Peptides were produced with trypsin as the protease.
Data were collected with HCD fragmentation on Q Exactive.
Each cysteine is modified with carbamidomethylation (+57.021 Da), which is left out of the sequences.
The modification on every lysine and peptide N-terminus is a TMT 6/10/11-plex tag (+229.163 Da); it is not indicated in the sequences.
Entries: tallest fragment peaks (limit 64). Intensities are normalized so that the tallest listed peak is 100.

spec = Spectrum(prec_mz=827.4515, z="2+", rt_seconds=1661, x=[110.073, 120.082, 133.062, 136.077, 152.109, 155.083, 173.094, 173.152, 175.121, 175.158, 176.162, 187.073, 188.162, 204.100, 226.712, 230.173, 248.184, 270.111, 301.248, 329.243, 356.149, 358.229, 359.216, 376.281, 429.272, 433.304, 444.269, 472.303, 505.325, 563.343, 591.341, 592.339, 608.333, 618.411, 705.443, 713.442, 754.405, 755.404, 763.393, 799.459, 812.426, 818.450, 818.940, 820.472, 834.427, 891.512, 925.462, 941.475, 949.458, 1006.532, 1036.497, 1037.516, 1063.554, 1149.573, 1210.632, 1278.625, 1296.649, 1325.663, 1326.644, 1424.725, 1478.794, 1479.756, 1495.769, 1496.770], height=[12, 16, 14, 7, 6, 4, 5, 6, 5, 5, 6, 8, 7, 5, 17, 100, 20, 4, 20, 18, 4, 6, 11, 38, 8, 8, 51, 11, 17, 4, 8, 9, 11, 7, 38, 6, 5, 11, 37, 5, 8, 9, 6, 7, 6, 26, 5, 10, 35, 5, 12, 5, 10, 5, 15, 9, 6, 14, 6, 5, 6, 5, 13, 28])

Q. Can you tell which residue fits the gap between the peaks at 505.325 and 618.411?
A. Between the peaks lies a gap of 113.086, matching leucine or isoleucine (L/I), for which the residue mass is 113.084.

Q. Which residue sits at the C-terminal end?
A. Lysine, written K.

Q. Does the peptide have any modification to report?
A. None.

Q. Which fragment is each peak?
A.
y(1) +K	376.281
y(2) +E	505.325
y(3) +L	618.411
y(4) +S	705.443
y(5) +D	820.472
y(6) +A	891.512
y(7) +D	1006.532
y(8) +G	1063.554
y(9) +F	1210.632
y(10) +D	1325.663
b(1) +V	329.243
b(2) +D	444.269
b(3) +F	591.341
b(5) +GD	763.393
b(6) +A	834.427
b(7) +D	949.458
b(8) +S	1036.497
b(9) +L	1149.573
b(10) +E	1278.625
a(1)	301.248
a(3)	563.343
p-H2O²⁺	818.450
p-NH3²⁺	818.940
int(DA)	187.073
imm. F	120.082
intact tag	230.173
b(8) M+1	1037.516

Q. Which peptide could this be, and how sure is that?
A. VDFGDADSLEK 0.99